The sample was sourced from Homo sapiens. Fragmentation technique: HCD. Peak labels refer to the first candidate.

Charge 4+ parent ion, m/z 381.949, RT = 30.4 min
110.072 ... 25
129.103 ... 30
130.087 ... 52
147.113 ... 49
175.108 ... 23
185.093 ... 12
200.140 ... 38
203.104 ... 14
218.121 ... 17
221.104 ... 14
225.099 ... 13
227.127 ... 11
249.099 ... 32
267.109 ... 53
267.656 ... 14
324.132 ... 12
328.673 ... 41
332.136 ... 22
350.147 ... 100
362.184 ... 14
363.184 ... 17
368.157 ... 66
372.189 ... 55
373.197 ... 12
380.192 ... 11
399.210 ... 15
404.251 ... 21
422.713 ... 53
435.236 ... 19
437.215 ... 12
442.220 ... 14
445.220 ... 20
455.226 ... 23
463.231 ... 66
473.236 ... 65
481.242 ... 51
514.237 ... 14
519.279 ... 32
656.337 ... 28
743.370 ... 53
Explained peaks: 147.113 y1 +K, 404.251 y4 +ASV, 519.279 y5 +D, 656.337 y6 +H, 328.673 y6 2+, 743.370 y7 +S, 372.189 y7 2+, 422.713 y8 2+ +T, 473.236 y9 2+ +T, 267.109 b2 +EH, 368.157 b3 +T, 481.242 b4 +L, 129.103 y1-H2O, 130.087 y1-NH3, 363.184 y7-H2O 2+, 249.099 b2-H2O, 350.147 b3-H2O, 463.231 b4-H2O, 175.108 TT-CO internal, 185.093 TT-H2O internal, 203.104 TT internal, 225.099 SH internal, 324.132 HDA internal, 110.072 Imm-H
Ranked matches:
1) EHTLVTTSHDASVK, 0.99
Modified residues: none
Formula: C64H105N19O24
Bond coverage: 10 of 13
Protein match: WD repeat-containing protein 1 (WDR1, O75083)
Location: 587-600
Species: Homo sapiens
Precursor neutral mass: 1523.767 Da
Order not shown by the fragments: E1-H2, A11-V13